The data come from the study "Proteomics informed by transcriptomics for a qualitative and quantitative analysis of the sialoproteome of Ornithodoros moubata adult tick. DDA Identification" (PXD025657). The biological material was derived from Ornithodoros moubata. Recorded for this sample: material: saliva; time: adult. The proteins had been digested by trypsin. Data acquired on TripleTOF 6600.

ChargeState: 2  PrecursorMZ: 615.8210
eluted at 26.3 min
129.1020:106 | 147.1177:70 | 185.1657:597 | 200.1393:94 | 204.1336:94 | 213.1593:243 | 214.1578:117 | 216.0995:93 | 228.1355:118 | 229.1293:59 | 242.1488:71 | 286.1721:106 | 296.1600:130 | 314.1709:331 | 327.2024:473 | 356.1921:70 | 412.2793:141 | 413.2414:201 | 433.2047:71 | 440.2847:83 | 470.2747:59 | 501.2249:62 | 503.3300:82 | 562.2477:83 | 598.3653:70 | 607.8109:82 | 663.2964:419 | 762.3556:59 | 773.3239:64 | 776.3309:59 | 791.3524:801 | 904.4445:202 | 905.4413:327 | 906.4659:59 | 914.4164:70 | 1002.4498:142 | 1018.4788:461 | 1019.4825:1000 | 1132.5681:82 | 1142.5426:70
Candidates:
#1 VLNLQTEEER, high, 99%
Molecular formula: C51H87N15O20
Calculated mass: 1229.6252 Da
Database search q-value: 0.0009
Residues whose order the peaks leave open: V1-L2, E8-R10
Ion assignments: a2 = 185.1657; int LN-CO = 200.1393; b2 = 213.1593; int LN = 228.1355; int LQ = 242.1488; b3 = 327.2024; int NLQ = 356.1921; y3 = 433.2047; b4 = 440.2847; y8-NH3++ = 501.2249; y4 = 562.2477; y5 = 663.2964; y6 = 791.3524; y7 = 904.4445; y8 = 1018.4788